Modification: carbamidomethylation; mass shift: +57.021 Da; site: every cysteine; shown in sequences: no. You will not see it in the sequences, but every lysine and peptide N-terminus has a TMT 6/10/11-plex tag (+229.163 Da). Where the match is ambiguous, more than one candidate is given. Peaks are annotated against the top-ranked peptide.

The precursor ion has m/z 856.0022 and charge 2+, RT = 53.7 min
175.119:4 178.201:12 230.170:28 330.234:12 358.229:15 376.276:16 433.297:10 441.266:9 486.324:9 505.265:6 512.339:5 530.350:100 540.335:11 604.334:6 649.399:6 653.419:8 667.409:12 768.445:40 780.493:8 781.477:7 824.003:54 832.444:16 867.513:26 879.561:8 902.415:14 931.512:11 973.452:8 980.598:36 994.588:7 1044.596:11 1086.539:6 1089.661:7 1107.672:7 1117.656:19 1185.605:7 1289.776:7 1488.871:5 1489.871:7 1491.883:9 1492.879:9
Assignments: 230.170 whole tag; 330.234 a1; 358.229 b1; 376.276 y1; 433.297 y2; 441.266 b2-64; 505.265 b2; 512.339 y3-18; 530.350 y3; 540.335 b3-64; 604.334 b3; 649.399 y4-18; 653.419 b4-64; 667.409 y4; 768.445 b5-64; 780.493 y5; 824.003 parent-64^2; 832.444 b5; 867.513 b6-64; 879.561 y6; 931.512 b6; 980.598 b7-64; 994.588 y7; 1044.596 b7; 1089.661 y8-18; 1107.672 y8; 1117.656 b8-64; 1289.776 y10-64
Proposed peptides: {"QM(+15.99)VIDVLHPGK": "confident"}
PTMs: oxidation on M2 | Molecular formula: C71[13C]8H133N17[15N]2O20S | Error: -0.3 ppm | Explained intensity: 84% | Bonds covered: 10 of 10 | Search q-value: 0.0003 | Source protein: Small ribosomal subunit protein eS24 (Rps24, P62849) | Position in protein: 22-32 | Stretches of unproven order: none

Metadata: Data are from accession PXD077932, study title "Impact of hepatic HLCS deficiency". The sample derives from Mus musculus. The sample: run type: fraction series; material: liver; genotype: Hlcs floxed; time: 24 h fasted; tmt mix: eGFP-injected control and iCre-injected Hlcs liver knockout; fraction: 8. The proteins underwent trypsin digestion. Fragment spectra were generated by HCD and measured on Orbitrap Fusion Lumos.